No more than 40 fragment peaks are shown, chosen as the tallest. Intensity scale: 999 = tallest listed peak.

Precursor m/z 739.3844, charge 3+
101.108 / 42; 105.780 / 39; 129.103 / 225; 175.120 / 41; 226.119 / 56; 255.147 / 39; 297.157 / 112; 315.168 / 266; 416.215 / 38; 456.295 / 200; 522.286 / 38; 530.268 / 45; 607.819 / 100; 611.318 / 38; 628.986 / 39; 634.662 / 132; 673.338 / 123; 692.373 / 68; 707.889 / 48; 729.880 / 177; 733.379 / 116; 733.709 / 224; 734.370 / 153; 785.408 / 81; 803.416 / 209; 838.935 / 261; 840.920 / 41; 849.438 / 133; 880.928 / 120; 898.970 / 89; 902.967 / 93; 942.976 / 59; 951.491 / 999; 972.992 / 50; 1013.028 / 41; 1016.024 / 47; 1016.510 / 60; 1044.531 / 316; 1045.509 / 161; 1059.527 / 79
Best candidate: KGEPQAFLMGNSATGRDLAPR, probability 99%
PTMs: none
Molecular formula: C94H154N30O30S
Matched intensity: 76%
Bonds covered: 13 of 20
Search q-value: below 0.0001
Organism: Acididesulfobacillus acetoxydans
Stretches of unproven order: G2-E3, S12-D17, L18-A19
Annotation:
101.108 → a1
175.120 → y1
226.119 → int. PQ
255.147 → y2-NH3
297.157 → b3-H2O
315.168 → b3
456.295 → y4
522.286 → y10++
530.268 → b10++
607.819 → y12++
611.318 → b6
634.662 → y18+++
673.338 → y13++
729.880 → y14++
733.379 → prec-H2O+++
733.709 → prec-NH3+++
803.416 → y15++
838.935 → y16++
880.928 → b17++
902.967 → y17++
942.976 → y18-NH3++
951.491 → y18++
972.992 → b19++
1044.531 → y20++
1059.527 → b10

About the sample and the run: The sample under study is from Acididesulfobacillus acetoxydans. Sample conditions: strain: DSM 29876; material: cells; medium: anoxic basal medium with glycerol and yeast extract; time: mid-exponential phase; treatment: sulfate as electron acceptor (20 mM sulfate). Cleavage enzyme: trypsin. Measured on Orbitrap Exploris 480 (HCD).